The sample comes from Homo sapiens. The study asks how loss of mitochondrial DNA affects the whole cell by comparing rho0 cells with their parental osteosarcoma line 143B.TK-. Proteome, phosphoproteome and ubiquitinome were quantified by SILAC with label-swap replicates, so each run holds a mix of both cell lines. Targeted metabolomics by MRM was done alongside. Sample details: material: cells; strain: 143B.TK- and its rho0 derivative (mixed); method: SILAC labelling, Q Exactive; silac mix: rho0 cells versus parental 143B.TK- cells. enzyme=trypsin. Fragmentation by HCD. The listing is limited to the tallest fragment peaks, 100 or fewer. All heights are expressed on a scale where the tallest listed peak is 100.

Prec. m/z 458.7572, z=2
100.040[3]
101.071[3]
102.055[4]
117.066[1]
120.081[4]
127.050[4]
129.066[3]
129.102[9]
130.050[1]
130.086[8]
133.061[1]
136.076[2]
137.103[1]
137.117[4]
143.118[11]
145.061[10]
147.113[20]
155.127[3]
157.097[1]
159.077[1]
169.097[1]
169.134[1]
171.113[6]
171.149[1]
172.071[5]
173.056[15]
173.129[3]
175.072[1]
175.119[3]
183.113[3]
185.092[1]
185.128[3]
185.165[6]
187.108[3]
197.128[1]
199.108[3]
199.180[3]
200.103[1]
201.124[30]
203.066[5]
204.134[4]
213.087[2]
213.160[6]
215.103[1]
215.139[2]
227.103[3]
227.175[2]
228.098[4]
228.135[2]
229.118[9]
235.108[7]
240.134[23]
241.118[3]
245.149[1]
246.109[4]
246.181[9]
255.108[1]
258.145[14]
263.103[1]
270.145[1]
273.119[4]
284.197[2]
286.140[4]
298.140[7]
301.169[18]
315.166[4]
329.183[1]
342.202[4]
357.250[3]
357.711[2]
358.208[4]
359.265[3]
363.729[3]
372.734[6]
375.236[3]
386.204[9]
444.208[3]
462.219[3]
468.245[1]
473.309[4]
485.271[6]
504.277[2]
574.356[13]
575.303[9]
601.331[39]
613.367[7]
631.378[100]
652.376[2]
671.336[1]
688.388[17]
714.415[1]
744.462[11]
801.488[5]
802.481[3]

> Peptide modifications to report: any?
Yes, this peptide carries deamidation on N1.

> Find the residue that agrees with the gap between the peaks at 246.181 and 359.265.
The peaks are 113.084 apart, matching leucine or isoleucine (L/I) with residue mass 113.084.

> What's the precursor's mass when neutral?
It comes to 915.500 Da, via (m/z − 1.00728) × 2.

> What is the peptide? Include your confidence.
1. N(deam)GIGTNLVK (99%)

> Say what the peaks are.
{"147.113": "y1", "246.181": "y2", "359.265": "y3", "473.309": "y4", "574.356": "y5", "631.378": "y6", "744.462": "y7", "372.734": "y7 2+", "801.488": "y8", "173.056": "b2", "286.140": "b3", "444.208": "b5", "671.336": "b7", "129.102": "y1-H2O", "130.086": "y1-NH3", "613.367": "y6-H2O", "363.729": "y7-H2O 2+", "145.061": "a2", "258.145": "a3", "228.135": "GIG internal", "255.108": "GTN-H2O internal", "273.119": "GTN internal", "329.183": "TNL internal", "386.204": "IGTN internal"}

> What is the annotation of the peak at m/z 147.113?
Ion: y1. m/z: 147.113. Corresponds to the last residue (K), charge 1+.

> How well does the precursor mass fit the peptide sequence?
The theoretical m/z is 458.7585, which gives an error of -2.9 ppm.

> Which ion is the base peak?
Ion y6 is the peak at m/z 631.378: the last 6 residues (GTNLVK), charge 1+.

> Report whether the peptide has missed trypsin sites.
The peptide contains none.